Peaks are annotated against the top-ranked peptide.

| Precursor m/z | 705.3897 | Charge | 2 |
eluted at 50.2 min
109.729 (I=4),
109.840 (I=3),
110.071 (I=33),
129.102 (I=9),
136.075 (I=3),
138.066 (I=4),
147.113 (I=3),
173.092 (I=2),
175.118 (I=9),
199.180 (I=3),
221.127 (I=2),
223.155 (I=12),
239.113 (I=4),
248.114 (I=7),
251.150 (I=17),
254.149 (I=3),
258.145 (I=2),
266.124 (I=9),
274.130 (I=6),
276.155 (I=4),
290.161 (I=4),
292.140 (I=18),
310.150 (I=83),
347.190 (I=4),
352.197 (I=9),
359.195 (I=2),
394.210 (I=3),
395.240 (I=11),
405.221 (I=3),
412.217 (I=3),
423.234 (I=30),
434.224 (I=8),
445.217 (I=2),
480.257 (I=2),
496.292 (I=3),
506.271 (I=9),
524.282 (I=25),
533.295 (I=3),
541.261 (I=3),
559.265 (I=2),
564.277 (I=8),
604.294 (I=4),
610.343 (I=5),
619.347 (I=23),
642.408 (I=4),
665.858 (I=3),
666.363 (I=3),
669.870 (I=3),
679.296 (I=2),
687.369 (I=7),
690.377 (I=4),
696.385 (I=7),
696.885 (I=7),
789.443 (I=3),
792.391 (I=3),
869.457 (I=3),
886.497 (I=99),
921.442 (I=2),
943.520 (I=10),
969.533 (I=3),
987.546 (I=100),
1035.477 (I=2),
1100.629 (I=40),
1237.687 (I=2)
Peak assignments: 175.118 -> y1 +R, 690.377 -> y6, 789.443 -> y7 +V, 886.497 -> y8 +P, 987.546 -> y9 +T, 1100.629 -> y10 +I, 1237.687 -> y11 +H, 669.870 -> y12(2+) +T, 173.092 -> b2 +AT, 310.150 -> b3 +H, 423.234 -> b4 +I, 524.282 -> b5 +T, 969.533 -> y9-H2O, 610.343 -> y11-H2O(2+), 292.140 -> b3-H2O, 405.221 -> b4-H2O, 506.271 -> b5-H2O, 395.240 -> a4, 696.385 -> prec-H2O(2+), 223.155 -> internal HI-CO, 239.113 -> internal TH, 251.150 -> internal HI, 352.197 -> internal THI, 110.071 -> imm. H, 696.885 -> prec-H2O(2+)+i
Interpretation: ATHITPVATLTER 99%
Chemical formula: C61H104N18O20 | Calculated mass: 1408.7674 Da | Error: -1.8 ppm | Intensity explained: 75% | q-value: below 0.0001 | Neutral mass: 1408.765 Da | Order taken from the database: A8-E12

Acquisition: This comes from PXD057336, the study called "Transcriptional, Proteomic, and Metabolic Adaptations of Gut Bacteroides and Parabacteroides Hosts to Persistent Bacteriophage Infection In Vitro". Protein cleavage by trypsin. Acquired on Orbitrap Exploris 480 with HCD.